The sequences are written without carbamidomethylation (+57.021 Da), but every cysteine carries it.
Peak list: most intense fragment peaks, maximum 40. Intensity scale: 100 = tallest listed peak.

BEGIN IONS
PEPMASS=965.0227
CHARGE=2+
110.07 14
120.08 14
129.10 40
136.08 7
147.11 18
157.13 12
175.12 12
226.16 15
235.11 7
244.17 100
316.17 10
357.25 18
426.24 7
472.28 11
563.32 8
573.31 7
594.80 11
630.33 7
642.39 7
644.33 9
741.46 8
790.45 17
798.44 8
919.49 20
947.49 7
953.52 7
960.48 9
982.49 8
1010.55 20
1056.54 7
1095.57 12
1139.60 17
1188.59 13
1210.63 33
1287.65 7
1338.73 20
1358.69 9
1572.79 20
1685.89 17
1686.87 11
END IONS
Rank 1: FSVSGLKAEGPDVAVDLPK (99%)
Modified residues: none
Calculated monoisotopic mass: 1928.0255 Da
Intensity explained: 81%
Bond coverage: 14 of 18
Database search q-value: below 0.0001
Protein match: Neuroblast differentiation-associated protein AHNAK (AHNAK, Q09666)
Observed mass: 1928.031 Da
Fragment ions:
mz,ion
147.11,y1
244.17,y2
357.25,y3
472.28,y4
642.39,y6
741.46,y7
953.52,y9
1010.55,y10
1139.60,y11
1210.63,y12
1338.73,y13
798.44,y16²⁺
235.11,b2
790.45,b8
919.49,b9
1188.59,b12
594.80,b12²⁺
1287.65,b13
644.33,b13²⁺
1358.69,b14
1572.79,b16
1685.89,b17
129.10,y1-H2O
226.16,y2-H2O
316.17,b3-H2O
573.31,b6-H2O
1056.54,b11-NH3
120.08,immonium F

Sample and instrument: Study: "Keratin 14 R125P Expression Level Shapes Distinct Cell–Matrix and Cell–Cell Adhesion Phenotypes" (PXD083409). Biological source: Homo sapiens. Sample conditions: material: integrin adhesion complexes from keratinocytes; time: 72 h culture; extract: DTBP-crosslinked integrin adhesion complex isolation, in-gel trypsin digestion. The proteins had been digested by trypsin. Instrument | Q Exactive HF.